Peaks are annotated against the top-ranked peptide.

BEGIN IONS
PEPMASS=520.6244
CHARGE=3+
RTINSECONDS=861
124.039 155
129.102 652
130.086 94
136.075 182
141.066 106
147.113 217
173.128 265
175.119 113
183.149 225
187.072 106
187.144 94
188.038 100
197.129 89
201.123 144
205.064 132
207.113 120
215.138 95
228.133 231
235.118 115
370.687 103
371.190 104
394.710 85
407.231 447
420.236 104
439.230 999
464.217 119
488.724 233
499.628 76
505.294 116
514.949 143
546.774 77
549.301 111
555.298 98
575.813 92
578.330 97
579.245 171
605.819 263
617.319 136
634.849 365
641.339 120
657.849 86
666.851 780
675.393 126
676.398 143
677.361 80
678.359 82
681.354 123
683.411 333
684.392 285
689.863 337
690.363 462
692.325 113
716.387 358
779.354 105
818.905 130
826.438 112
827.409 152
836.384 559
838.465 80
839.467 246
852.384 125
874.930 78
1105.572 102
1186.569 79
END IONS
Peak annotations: 147.11 = y1 +K, 439.23 = y7²⁺, 1105.57 = y9 +LD, 617.32 = y10²⁺ +Q, 666.85 = y11²⁺ +V, 716.39 = y12²⁺ +V, 683.41 = b6, 657.85 = b11²⁺, 129.10 = y1-H2O, 130.09 = y1-NH3, 407.23 = y7-CH4SO²⁺, 634.85 = y11-CH4SO²⁺, 684.39 = y12-CH4SO²⁺, 575.81 = b10-NH3²⁺, 514.95 = p-NH3³⁺
Candidates:
1. KVVQLDVRDNM[Oxidation]VK	99%
Modified residues: oxidation on M11; Theoretical neutral mass: 1558.8501 Da; Error: +0.8 ppm; Explained intensity: 41%; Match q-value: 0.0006; Protein: Apoptosis-inducing factor 1, mitochondrial (AIFM1, O95831); Taxon: Homo sapiens; Order not shown by the fragments: L5-D6, V7-M11

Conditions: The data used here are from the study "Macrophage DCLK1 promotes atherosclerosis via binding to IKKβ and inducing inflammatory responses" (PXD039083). Organism of origin: Homo sapiens. Sample conditions: strain: HEK293T; material: cell lysate immunoprecipitate; genotype: Flag-DCLK1 overexpression; extract: co-immunoprecipitation. Digestion was done with trypsin. How were the spectra acquired? On Q Exactive Plus, using HCD.